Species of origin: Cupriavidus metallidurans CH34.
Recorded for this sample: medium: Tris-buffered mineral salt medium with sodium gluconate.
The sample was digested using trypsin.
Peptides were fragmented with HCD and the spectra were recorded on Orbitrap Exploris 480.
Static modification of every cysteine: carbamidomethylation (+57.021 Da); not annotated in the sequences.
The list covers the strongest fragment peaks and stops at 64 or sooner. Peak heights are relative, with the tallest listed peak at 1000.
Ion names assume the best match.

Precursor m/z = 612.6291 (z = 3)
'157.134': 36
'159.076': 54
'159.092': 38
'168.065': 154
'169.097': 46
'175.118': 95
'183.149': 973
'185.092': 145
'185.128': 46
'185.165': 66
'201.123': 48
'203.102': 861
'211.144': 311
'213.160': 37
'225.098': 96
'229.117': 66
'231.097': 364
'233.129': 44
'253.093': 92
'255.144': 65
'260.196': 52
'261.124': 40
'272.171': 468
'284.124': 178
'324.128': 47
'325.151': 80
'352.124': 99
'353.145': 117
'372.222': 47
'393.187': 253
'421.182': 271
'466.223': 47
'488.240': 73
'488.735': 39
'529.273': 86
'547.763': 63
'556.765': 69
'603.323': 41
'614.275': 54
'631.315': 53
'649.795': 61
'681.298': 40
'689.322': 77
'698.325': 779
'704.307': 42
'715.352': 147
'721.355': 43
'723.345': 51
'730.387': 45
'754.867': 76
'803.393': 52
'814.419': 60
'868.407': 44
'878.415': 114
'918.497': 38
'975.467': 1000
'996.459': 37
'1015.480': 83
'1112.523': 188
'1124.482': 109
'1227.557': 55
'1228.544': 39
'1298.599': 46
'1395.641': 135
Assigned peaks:
mz,ion
175.118,y(1) +R
272.171,y(2) +P
529.273,y(4) +QE
715.352,y(5) +W
878.415,y(6) +Y
975.467,y(7) +P
488.240,y(7) 2+
1112.523,y(8) +H
556.765,y(8) 2+
1227.557,y(9) +D
614.275,y(9) 2+
1298.599,y(10) +A
649.795,y(10) 2+
1395.641,y(11) +P
698.325,y(11) 2+
754.867,y(12) 2+ +L
803.393,y(13) 2+ +P
231.097,b(2) +TE
255.144,y(2)-NH3
547.763,y(8)-H2O 2+
689.322,y(11)-H2O 2+
203.102,a(2)
169.097,int. PA
183.149,int. PL-CO
211.144,int. PL
225.098,int. DH-CO
233.129,int. PY-CO
253.093,int. DH
261.124,int. PY
284.124,int. PAD
324.128,int. ADH
421.182,int. PADH
631.315,int. PLPADH
681.298,int. PADHPY
704.307,int. PYWQE
159.092,W immonium
Possible identities: {"TEPLPADHPYWQEPR": 0.99}
Precursor error: +0.9 ppm | Intensity explained: 78% | Bond coverage: 12 of 14 | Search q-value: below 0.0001 | Organism: Cupriavidus metallidurans